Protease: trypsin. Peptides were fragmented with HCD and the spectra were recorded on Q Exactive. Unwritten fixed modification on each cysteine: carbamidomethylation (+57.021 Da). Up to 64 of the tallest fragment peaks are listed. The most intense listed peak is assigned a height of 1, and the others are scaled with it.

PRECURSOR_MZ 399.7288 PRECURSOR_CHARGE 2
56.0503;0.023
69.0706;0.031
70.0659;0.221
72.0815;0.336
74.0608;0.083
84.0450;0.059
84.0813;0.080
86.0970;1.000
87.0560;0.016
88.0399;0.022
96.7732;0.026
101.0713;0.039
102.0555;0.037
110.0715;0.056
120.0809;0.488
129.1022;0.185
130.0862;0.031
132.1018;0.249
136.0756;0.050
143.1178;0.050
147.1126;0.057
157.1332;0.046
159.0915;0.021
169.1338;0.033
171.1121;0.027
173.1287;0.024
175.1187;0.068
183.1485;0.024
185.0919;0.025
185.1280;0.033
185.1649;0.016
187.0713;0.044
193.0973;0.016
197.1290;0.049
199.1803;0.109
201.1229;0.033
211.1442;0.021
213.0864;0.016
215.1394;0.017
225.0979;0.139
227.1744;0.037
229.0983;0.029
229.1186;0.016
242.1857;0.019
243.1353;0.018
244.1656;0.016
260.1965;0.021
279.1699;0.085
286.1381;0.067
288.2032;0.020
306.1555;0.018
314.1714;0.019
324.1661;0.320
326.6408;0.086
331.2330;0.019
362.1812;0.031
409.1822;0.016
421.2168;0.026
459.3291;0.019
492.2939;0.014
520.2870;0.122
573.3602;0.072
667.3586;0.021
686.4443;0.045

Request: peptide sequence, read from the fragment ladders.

The precursor sits at m/z 399.7288 with charge 2+, so the neutral mass is 797.443 Da.

b ladder from the N-terminus, baseline proton = 1.007:
b2 225.0979: +224.0906 = a gap, perhaps H + S
b3 324.1661: +99.0682 = V
b4 421.2168: +97.0507 = P
b5 520.2870: +99.0702 = V
b6 667.3586: +147.0716 = F
The gap from the last b ion to the whole peptide (MH+, less water) is 113.08, which corresponds to L/I

Partial sequence: (224.0906 Da)VPVFL. Any L could be I.

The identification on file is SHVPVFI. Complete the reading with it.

224.0906: SH, 224.091 by calculation
Total: 797.444 Da calculated, 797.443 Da from the precursor.

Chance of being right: 90%
Fragment ions:
mz,ion
70.0659,imm. P
72.0815,imm. V
86.0970,imm. L/I
110.0715,imm. H
120.0809,imm. F
132.1018,y1
169.1338,VP-CO internal
197.1290,VP internal
225.0979,b2
279.1699,y2
306.1555,b3-H2O
324.1661,b3
421.2168,b4
492.2939,a5
520.2870,b5
667.3586,b6